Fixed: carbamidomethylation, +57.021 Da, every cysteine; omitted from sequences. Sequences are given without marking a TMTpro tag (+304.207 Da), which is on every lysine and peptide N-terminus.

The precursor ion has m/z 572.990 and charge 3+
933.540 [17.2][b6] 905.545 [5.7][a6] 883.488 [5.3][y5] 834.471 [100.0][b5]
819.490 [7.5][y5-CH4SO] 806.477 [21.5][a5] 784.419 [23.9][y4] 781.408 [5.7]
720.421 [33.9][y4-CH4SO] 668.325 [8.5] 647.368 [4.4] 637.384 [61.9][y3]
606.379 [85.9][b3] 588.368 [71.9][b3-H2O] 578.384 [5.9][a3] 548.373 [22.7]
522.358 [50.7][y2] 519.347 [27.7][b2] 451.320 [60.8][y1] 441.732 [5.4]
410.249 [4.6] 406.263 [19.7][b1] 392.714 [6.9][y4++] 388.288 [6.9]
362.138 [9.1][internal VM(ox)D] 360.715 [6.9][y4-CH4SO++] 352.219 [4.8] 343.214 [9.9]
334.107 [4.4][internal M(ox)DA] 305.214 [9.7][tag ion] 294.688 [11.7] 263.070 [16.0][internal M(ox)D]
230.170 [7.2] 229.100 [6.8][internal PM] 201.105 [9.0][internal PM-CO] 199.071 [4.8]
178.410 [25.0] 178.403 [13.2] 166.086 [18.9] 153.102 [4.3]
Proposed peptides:
1. TISPMVM(ox)DAK [99%]
Matched intensity: 81% | Backbone bonds with an ion: 8 of 9 | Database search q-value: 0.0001 | Source protein: Vinculin (VCL, P18206) | Location: 793-802 | Order taken from the database: P4-M5

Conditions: organism=Homo sapiens. Enzyme used for proteolysis: trypsin. MS instrument: Orbitrap Fusion Lumos | fragmentation: HCD.